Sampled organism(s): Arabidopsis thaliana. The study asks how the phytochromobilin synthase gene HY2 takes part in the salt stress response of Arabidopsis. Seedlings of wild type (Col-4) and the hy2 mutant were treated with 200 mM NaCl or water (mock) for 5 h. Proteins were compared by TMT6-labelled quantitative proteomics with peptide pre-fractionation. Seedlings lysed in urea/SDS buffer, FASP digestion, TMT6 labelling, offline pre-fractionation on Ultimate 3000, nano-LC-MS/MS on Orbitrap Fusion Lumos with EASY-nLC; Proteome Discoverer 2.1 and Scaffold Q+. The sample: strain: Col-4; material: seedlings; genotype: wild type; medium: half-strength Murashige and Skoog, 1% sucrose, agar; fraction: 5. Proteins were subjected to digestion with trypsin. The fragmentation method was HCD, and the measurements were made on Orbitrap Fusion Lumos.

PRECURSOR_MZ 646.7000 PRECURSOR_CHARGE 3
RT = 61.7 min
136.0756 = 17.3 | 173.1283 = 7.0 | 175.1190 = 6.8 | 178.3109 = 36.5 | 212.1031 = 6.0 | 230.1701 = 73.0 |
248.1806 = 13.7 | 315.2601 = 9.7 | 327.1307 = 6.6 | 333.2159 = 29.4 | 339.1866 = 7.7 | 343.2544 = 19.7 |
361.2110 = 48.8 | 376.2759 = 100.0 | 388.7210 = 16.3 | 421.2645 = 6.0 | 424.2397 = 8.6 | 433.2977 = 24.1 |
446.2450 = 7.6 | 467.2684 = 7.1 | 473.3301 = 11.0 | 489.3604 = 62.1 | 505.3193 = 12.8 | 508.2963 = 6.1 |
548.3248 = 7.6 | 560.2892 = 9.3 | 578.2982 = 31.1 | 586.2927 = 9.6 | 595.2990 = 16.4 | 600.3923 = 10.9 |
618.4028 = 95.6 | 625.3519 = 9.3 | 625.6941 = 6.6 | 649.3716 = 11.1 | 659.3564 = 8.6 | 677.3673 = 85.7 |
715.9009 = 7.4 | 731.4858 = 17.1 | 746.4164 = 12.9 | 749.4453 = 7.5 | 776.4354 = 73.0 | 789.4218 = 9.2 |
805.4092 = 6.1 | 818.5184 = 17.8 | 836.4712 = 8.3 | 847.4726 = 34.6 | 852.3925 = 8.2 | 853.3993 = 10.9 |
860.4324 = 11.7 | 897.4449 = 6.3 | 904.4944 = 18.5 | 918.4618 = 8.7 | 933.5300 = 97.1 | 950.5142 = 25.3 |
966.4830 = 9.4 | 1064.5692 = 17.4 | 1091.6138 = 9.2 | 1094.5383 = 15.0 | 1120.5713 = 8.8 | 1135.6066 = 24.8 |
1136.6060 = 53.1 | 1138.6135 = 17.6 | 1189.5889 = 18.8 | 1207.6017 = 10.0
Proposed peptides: {"(+229.16)-SSSSVVAGTDSIEIK(+229.16)": "99%"}
PTMs: a TMT 6/10/11-plex tag on the N-terminus and a TMT 6/10/11-plex tag on K15
Formula: C77[13C]8H146N18[15N]2O30
Calculated mass: 1937.0723 Da
Backbone bonds with an ion: 10 of 14
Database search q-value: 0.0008
Precursor neutral mass: 1937.078 Da
Specificity: one end was not made by the enzyme
Residues whose order the peaks leave open: S1-S4, T9-D10
Peak identities: 230.17 -> intact tag | 376.28 -> y1 | 489.36 -> y2 | 560.29 -> b4-H2O | 578.30 -> b4 | 600.39 -> y3-H2O | 618.40 -> y3 | 649.37 -> a5 | 659.36 -> b5-H2O | 677.37 -> b5 | 715.90 -> y12-NH3++ | 731.49 -> y4 | 776.44 -> b6 | 818.52 -> y5 | 847.47 -> b7 | 904.49 -> b8 | 1091.61 -> y8 | 1120.57 -> b10 | 1189.59 -> b11-H2O | 1207.60 -> b11